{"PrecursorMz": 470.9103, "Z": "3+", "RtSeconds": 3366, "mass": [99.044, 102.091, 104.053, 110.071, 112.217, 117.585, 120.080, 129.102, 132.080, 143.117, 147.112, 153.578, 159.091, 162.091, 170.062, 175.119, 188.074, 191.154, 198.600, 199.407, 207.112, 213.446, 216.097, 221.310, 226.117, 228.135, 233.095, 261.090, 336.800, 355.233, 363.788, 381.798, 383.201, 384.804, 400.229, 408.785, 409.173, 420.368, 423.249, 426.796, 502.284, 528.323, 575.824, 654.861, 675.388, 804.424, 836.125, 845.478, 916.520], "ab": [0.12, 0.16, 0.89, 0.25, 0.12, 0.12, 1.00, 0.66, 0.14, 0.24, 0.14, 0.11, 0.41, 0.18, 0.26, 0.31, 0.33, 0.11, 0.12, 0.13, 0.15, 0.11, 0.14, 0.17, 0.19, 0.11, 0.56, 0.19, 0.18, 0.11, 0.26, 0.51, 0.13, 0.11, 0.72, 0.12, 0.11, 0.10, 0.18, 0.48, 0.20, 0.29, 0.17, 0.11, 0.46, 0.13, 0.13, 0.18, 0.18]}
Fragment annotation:
ion	m/z
Imm-M	104.053
Imm-F	120.080
y(1)	175.119
int. SAG	216.097
int. PQ	226.117
a(2)	233.095
b(2)	261.090
y(3)-NH3	383.201
y(3)	400.229
y(7)++	423.249
y(9)++	502.284
y(4)	528.323
y(10)++	575.824
y(5)	675.388
y(8)	916.520
Suggested sequence: MEFSAGLFKPQR (99%)
Mods: none
Chemical formula: C64H99N17O17S
Calculated mass: 1409.7126 Da
Precursor error: -2.5 ppm
Backbone bonds with an ion: 8 of 11
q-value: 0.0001
Observed mass: 1409.709 Da
Stretches of unproven order: M1-E2, G6-L7, P10-Q11

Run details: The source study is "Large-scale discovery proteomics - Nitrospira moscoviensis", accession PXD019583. The sample was prepared from Nitrospira moscoviensis. Experimental condition: run type: fraction series; strain: M-1; genome: NZ_CP011801.1; material: cells; medium: NOB mineral salts medium with nitrite; setting: membrane bioreactor, steady state; extract: soluble protein fraction, high pH reversed-phase fractionated; fraction: high pH fraction 7. The peptides come from proteins digested with trypsin. Data were collected on Q Exactive.